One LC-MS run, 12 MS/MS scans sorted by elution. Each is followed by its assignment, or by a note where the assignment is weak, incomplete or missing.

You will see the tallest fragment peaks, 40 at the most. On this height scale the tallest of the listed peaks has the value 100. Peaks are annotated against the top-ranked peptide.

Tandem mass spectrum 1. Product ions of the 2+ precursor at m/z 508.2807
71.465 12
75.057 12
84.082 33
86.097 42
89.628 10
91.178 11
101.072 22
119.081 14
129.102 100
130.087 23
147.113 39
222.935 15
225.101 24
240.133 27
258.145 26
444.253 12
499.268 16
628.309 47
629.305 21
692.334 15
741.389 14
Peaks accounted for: 147.113 (y1), 499.268 (b4), 628.309 (b5), 741.389 (b6), 129.102 (y1-H2O), 130.087 (y1-NH3), 258.145 (y2-NH3), 84.082 (Imm-K-NH3), 86.097 (Imm-L/I), 101.072 (Imm-Q)
Potential peptides:
#1 RVENELQK 0.98

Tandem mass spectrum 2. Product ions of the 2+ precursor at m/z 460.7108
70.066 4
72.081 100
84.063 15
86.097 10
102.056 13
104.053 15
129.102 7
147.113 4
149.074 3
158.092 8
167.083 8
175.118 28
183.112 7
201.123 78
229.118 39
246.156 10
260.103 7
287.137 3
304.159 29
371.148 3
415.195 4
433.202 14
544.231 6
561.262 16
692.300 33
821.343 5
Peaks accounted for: 175.118 (y1), 304.159 (y2), 433.202 (y3), 561.262 (y4), 692.300 (y5), 821.343 (y6), 229.118 (b2), 158.092 (y1-NH3), 287.137 (y2-NH3), 415.195 (y3-H2O), 544.231 (y4-NH3), 201.123 (a2), 260.103 (int. MQ), 72.081 (Imm-V), 102.056 (Imm-E), 104.053 (Imm-M)
Potential peptides:
#1 VEMQEER 0.99

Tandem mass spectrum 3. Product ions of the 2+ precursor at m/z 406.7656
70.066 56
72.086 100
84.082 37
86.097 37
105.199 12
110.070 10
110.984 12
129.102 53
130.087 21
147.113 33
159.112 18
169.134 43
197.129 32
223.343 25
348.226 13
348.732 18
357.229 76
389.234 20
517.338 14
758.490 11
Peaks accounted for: 147.113 (y1), 389.234 (y3), 517.338 (y4), 357.229 (y6²⁺), 197.129 (b2), 129.102 (y1-H2O), 130.087 (y1-NH3), 348.226 (y6-H2O²⁺), 169.134 (a2), 70.066 (Imm-P), 84.082 (Imm-K-NH3), 86.097 (Imm-L/I)
Potential peptides:
#1 VPVKLEK 0.98

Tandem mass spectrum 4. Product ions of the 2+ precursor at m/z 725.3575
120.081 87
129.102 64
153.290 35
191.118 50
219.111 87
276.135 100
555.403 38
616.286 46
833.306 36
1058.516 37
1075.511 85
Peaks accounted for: 1075.511 (y10), 219.111 (b2), 276.135 (b3), 129.102 (y1-H2O), 191.118 (a2), 120.081 (Imm-F)
Potential peptides:
#1 FAGVGATDRENNAK 0.60

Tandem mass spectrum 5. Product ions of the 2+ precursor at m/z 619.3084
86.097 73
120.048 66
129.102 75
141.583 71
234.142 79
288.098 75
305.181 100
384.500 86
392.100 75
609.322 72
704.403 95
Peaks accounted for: 234.142 (y2), 305.181 (y3), 704.403 (y7), 129.102 (y1-H2O), 288.098 (b3-H2O), 86.097 (Imm-L/I)
Potential peptides:
#1 GTM[Oxidation]LDASQIASK 0.90

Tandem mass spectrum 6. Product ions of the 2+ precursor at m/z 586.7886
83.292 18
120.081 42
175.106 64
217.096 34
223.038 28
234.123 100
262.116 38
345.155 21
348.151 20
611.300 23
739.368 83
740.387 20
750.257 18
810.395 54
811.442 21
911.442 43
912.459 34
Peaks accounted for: 739.368 (y7), 810.395 (y8), 911.442 (y9), 262.116 (b2), 345.155 (b3-H2O), 234.123 (a2), 120.081 (Imm-F)
Potential peptides:
#1 NFTAGAYTTAR 0.90

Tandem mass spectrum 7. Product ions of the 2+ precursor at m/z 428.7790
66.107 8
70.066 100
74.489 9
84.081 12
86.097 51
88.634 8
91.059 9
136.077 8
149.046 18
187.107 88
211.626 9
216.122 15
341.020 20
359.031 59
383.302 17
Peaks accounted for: 187.107 (b2), 70.066 (Imm-P), 84.081 (Imm-K-NH3), 86.097 (Imm-L/I)
Potential peptides:
#1 SVILPTVK 0.60

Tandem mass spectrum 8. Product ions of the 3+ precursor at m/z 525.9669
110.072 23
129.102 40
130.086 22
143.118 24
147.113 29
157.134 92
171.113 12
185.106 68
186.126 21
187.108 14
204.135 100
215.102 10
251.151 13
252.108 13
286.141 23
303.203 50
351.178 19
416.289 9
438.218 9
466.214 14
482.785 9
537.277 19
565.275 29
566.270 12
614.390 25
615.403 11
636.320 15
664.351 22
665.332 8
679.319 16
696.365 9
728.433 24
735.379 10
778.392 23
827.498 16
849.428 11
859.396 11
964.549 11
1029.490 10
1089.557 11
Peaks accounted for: 147.113 (y1), 204.135 (y2), 303.203 (y3), 416.289 (y4), 614.390 (y6), 728.433 (y7), 827.498 (y8), 964.549 (y9), 482.785 (y9²⁺), 129.102 (y1-H2O), 130.086 (y1-NH3), 187.108 (y2-NH3), 157.134 (a2), 143.118 (int. AV-CO), 171.113 (int. AV), 215.102 (int. VD), 252.108 (int. NH), 286.141 (int. AVD), 351.178 (int. VNH), 110.072 (Imm-H)
Potential peptides:
#1 IAVDVNHVNPTIVGK 0.99

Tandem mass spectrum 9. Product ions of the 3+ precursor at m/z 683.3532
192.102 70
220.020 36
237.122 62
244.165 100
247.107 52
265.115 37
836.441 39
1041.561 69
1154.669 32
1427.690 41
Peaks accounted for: 244.165 (y2), 1041.561 (y10), 1154.669 (y11), 265.115 (b2), 247.107 (b2-H2O), 237.122 (a2)
Potential peptides:
#1 YTLADGSWIAVRPSGTEPK 0.60

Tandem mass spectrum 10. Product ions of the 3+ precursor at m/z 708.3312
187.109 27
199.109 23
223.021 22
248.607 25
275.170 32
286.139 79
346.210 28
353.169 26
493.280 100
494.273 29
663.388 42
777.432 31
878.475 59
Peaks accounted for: 275.170 (y3), 346.210 (y4), 493.280 (y5), 663.388 (y7), 777.432 (y8), 878.475 (y9), 286.139 (b3)
Potential peptides:
#1 GLDVTDEEGDDVTNGIFAGAK 0.90

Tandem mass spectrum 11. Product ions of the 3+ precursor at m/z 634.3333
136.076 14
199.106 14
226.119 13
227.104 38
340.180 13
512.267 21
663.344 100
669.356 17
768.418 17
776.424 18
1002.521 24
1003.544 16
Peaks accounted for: 663.344 (y6), 776.424 (y7), 1002.521 (y9), 669.356 (b6), 768.418 (b7), 226.119 (b4-H2O²⁺), 199.106 (int. PE-CO), 227.104 (int. PE), 512.267 (int. PDSLV)
Potential peptides:
#1 KQPDSLVMPEIPQGSFK 0.90

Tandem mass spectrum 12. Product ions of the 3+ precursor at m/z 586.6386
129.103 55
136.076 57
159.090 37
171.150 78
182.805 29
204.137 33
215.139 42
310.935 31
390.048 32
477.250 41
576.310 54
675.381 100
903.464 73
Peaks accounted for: 477.250 (y4), 576.310 (y5), 675.381 (y6), 903.464 (y8), 171.150 (a2), 159.090 (Imm-W)
Potential peptides:
#1 VVEIGGWNPMVVSSQR 0.90

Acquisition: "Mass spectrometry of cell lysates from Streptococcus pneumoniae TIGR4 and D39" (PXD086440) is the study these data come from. The study covers Streptococcus pneumoniae TIGR4 and Streptococcus pneumoniae D39. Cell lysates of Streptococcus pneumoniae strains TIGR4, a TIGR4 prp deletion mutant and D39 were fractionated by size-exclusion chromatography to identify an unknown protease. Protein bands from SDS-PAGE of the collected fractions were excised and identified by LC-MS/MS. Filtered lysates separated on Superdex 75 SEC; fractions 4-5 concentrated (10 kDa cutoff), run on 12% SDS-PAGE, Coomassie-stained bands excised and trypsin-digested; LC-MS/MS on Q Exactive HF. Proteolytic enzyme: trypsin. The measurements were made on Q Exactive HF.